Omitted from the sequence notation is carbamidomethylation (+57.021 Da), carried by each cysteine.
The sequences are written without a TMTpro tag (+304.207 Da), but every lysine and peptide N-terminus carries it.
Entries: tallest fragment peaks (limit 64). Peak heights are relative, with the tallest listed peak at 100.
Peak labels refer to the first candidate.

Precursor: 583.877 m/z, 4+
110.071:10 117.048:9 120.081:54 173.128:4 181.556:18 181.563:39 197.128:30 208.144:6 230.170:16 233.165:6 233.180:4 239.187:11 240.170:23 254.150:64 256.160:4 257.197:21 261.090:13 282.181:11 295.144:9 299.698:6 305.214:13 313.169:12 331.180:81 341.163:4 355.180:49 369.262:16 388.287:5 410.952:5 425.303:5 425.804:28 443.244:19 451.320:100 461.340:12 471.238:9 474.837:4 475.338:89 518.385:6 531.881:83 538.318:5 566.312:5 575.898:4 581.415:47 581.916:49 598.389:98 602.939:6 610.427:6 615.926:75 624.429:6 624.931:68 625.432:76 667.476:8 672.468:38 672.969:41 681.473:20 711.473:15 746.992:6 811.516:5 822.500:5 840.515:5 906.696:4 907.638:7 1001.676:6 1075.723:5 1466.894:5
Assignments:
451.32 → y1
598.39 → y2
299.70 → y2 2+
711.47 → y3
840.52 → y4
369.26 → b1 2+
425.80 → b2 2+
475.34 → b3 2+
531.88 → b4 2+
581.42 → b5 2+
624.93 → b6 2+
681.47 → b7 2+
746.99 → b8 2+
811.52 → b9 2+
822.50 → y4-H2O
615.93 → b6-H2O 2+
672.47 → b7-H2O 2+
261.09 → internal-ME
120.08 → F immonium
305.21 → whole tag
581.92 → b5 2+ 13C
625.43 → b6 2+ 13C
672.97 → b7-H2O 2+ 13C
Matches: {"KLVIVSLMELFK": 0.99}
Modifications: only the fixed ones | Elemental formula: C92[13C]21H193N17[15N]6O25S | Theoretical neutral mass: 2331.4785 Da | Intensity explained: 63% | Backbone bonds with an ion: 11 of 11 | Neutral mass: 2331.479 Da

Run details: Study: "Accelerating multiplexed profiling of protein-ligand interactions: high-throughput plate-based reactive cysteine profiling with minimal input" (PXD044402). Sample organism: Homo sapiens. Sample conditions: strain: HEK293T; material: cell lysate; extract: DBIA-labelled cysteine peptides, streptavidin enrichment. Proteolytic enzyme: trypsin. MS2 spectra: HCD, acquired on Orbitrap Eclipse.